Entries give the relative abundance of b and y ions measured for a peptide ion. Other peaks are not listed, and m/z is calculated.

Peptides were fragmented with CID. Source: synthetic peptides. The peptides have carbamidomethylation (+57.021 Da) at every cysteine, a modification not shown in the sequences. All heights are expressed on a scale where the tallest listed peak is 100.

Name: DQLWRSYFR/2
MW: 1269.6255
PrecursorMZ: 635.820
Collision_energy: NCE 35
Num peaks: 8
244.0928 3 b2
485.2507 1 y3
514.2772 2 y7++
572.2827 4 y4
578.3065 100 y8++
699.3573 2 b5
949.4526 2 b7
1096.5210 4 b8

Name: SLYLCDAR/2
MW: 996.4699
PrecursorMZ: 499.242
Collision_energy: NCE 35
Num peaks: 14
175.1190 4 y1
201.1234 23 b2
246.1561 13 y2
361.1830 17 y3
364.1867 34 b3
399.1842 65 y6++
455.7262 7 y7++
477.2708 35 b4
521.2137 77 y4
634.2977 52 y5
637.3014 11 b5
752.3284 12 b6
797.3610 100 y6
823.3655 3 b7

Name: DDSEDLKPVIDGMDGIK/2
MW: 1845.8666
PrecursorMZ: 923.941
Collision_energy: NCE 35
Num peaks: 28
317.2183 4 y3
447.1358 2 b4
562.1627 8 b5
586.8208 2 y11++
620.3073 19 y6
643.3629 4 y12++
675.2468 15 b6
700.8763 3 y13++
735.3342 6 y7
765.8351 2 b14++
803.3417 2 b7
808.9136 24 y15++
848.4182 6 y8
850.8878 2 b16++
866.4271 15 y16++
900.3945 4 b8
947.4866 2 y9
999.4630 2 b9
1044.5394 100 y10
1112.5470 4 b10
1172.6344 17 y11
1227.5740 15 b11
1285.7184 13 y12
1400.7454 2 y13
1415.6359 1 b13
1530.6628 15 b14
1587.6843 2 b15
1700.7683 4 b16

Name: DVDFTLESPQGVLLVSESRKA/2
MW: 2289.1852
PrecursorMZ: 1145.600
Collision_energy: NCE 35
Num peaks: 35
330.1296 1 b3
461.2831 10 y4
477.1980 3 b4
578.2457 6 b5
590.3256 5 y5
677.3577 51 y6
691.3297 5 b6
692.4014 5 y13++
735.9174 8 y14++
776.4261 29 y7
800.4387 8 y15++
820.3723 8 b7
856.9807 10 y16++
889.5101 38 y8
907.4044 15 b8
981.0388 67 y18++
1002.5942 37 y9
1004.4571 5 b9
1037.0286 7 b19++
1038.5522 39 y19++
1088.0864 41 y20++
1101.0760 20 b20++
1101.6626 18 y10
1158.6841 17 y11
1189.5371 2 b11
1286.7427 6 y12
1288.6056 10 b12
1383.7954 100 y13
1401.6897 4 b13
1470.8275 70 y14
1514.7737 4 b14
1599.8701 23 y15
1613.8422 6 b15
1712.9541 9 y16
1814.0018 5 y17

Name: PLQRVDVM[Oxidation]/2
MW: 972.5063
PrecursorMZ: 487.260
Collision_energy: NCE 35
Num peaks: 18
166.0532 45 y1
211.1441 24 b2
265.1216 27 y2
297.6897 3 b5++
339.2027 10 b3
355.2032 25 b6++
380.1486 7 y3
382.1920 3 y6++
404.7374 19 b7++
438.7340 7 y7++
479.2170 35 y4
495.3038 10 b4
594.3722 22 b5
635.3181 22 y5
709.3992 49 b6
763.3767 100 y6
808.4676 79 b7
876.4608 17 y7